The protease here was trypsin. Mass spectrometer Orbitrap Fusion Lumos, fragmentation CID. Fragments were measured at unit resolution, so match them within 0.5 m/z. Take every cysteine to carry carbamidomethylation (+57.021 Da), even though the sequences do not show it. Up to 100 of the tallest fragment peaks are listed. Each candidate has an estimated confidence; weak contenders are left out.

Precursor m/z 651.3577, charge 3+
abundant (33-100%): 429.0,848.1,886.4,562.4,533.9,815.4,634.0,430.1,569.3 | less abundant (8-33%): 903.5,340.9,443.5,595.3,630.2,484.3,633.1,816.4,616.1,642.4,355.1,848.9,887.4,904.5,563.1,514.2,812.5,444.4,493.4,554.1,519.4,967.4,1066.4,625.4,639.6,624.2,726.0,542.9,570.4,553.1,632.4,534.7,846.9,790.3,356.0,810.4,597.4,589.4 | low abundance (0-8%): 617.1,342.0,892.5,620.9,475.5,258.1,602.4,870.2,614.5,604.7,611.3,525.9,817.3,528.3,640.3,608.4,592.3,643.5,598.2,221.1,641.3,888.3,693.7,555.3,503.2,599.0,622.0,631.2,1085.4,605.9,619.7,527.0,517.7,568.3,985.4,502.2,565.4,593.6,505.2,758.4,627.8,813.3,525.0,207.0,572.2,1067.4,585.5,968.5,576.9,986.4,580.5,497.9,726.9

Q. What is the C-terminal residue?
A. K, that is, lysine.

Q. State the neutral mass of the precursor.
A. By the relation M = (m/z − 1.00728) × 3, M is 1951.051 Da.

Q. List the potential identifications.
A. AWAGKPENLVAGQQELLK, 0.99

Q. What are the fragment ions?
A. y_4 (502.2); y_5 +Q (630.2); y_6 +Q (758.4); y_7 +G (815.4); y_8 +A (886.4); y_9 +V (985.4); y_9++ (493.4); y_15++ (812.5); y_16++ +A (848.1); b_2 +AW (258.1); b_5 +AGK (514.2); b_6 +P (611.3); b_9 +ENL (967.4); b_10 +V (1066.4); b_10++ (533.9); b_11++ +A (569.3); b_14++ +GQQ (726.0); b_15++ +E (790.3); b_16++ +L (846.9); b_17++ +L (903.5); y_5 13C (631.2); y_7 13C (816.4); y_8 13C (887.4); b_9 13C (968.5); b_10 13C (1067.4)